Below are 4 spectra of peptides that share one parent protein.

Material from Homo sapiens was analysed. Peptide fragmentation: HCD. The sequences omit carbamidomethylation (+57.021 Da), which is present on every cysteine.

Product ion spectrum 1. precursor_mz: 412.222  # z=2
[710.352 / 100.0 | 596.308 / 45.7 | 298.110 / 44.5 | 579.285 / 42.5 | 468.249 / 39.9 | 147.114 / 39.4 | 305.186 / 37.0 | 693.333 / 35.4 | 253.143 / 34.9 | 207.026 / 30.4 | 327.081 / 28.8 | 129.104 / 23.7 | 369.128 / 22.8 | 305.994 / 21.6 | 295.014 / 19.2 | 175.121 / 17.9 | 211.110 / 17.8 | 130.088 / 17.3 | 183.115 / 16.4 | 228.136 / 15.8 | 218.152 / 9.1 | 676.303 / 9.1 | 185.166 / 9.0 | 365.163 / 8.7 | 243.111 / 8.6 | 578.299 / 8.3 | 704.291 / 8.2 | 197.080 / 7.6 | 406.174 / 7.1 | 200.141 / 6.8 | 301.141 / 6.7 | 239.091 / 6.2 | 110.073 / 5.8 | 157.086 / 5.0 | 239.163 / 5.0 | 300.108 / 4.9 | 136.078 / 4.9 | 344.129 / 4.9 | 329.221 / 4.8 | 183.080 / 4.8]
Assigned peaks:
129.10 y1-H2O
130.09 y1-NH3
136.08 imm Y
147.11 y1
200.14 a2
211.11 b2-NH3
218.15 y2
228.14 b2
243.11 int. NQ
305.19 y3
406.17 int. NQY
468.25 y4
578.30 y5-H2O
579.29 y5-NH3
596.31 y5
693.33 y6-NH3
710.35 y6
Sequence: LNQYSAK
Certainty: secure, 99%
Alternatives: n/a

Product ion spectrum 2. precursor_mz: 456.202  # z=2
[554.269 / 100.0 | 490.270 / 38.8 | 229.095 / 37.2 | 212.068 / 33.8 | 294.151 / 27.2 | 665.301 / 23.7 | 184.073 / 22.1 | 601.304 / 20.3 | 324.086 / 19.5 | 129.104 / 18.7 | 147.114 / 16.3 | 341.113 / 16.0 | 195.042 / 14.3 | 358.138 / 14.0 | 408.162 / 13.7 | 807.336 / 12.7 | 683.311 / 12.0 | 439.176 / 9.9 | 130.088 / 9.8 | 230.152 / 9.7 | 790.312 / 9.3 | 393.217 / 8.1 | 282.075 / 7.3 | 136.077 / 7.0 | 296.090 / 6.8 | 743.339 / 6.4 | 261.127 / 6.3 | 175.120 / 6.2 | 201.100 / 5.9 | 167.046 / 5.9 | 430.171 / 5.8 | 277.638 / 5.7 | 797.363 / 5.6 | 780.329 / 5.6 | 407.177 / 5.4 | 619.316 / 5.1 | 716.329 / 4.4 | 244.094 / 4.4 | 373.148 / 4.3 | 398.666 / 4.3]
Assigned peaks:
129.10 y1-H2O
130.09 y1-NH3
136.08 imm Y
147.11 y1
201.10 a2
212.07 b2-NH3
229.10 b2
230.15 y2-CH4SO
244.09 int. NE
261.13 int. PY
277.64 y4++
294.15 y2
341.11 b3-NH3
358.14 b3
393.22 y3-CH4SO
408.16 int. PYM[Oxidation]
490.27 y4-CH4SO
554.27 y4
619.32 y5-CH4SO
665.30 y5-H2O
683.31 y5
780.33 y6-NH3
797.36 y6
Sequence: NNEPYM[Oxidation]K
Certainty: secure, 99%
Alternatives: n/a

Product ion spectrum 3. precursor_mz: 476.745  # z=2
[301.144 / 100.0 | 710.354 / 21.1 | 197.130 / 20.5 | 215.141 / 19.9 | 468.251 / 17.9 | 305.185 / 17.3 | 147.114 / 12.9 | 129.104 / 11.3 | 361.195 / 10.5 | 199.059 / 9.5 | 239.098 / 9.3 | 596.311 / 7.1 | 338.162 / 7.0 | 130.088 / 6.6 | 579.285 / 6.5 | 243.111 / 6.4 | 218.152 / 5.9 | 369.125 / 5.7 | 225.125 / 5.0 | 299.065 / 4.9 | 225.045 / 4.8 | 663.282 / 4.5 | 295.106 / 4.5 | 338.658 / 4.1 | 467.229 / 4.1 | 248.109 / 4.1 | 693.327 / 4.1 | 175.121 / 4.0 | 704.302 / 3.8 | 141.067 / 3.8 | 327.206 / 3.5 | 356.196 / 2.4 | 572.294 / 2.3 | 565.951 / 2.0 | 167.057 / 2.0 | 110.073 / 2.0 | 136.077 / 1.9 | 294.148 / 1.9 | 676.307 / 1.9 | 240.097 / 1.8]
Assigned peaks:
129.10 y1-H2O
130.09 y1-NH3
136.08 imm Y
147.11 y1
215.14 a2
218.15 y2
225.13 b2-H2O
305.19 y3
356.20 int. LNQ
467.23 b4-H2O
468.25 y4
579.29 y5-NH3
596.31 y5
693.33 y6-NH3
710.35 y6
Sequence: ELNQYSAK
Certainty: secure, 99%
Alternatives: n/a

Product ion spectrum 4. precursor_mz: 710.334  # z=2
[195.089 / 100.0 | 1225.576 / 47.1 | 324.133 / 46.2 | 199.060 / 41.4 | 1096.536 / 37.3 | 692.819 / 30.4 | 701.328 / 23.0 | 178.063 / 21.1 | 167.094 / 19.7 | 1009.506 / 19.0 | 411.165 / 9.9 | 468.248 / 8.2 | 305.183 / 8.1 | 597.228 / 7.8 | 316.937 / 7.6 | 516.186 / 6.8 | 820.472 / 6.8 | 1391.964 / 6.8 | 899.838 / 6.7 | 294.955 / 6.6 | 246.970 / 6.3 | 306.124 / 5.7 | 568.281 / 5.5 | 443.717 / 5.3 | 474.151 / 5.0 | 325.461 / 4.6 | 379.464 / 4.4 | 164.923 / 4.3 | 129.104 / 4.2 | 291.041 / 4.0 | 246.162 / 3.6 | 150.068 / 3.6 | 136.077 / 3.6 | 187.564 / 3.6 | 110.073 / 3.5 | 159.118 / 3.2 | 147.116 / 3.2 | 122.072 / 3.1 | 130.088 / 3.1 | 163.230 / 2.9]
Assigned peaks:
110.07 imm H
129.10 y1-H2O
130.09 y1-NH3
136.08 imm Y
147.12 y1
167.09 a2
195.09 b2
305.18 y3
306.12 b3-H2O
324.13 b3
411.17 b4
468.25 y4
597.23 b6
701.33 precursor-H2O++
1009.51 y9
1096.54 y10
1225.58 y11
Sequence: GHESGELNQYSAK
Certainty: secure, 99%
Alternatives: n/a

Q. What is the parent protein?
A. Eukaryotic translation initiation factor 3 subunit I (EIF3I, Q13347).

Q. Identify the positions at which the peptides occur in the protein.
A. NNEPYMK (135-141), GHESGELNQYSAK (164-176), ELNQYSAK (169-176), LNQYSAK (170-176).

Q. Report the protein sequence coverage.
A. 20 of 325 residues (6%).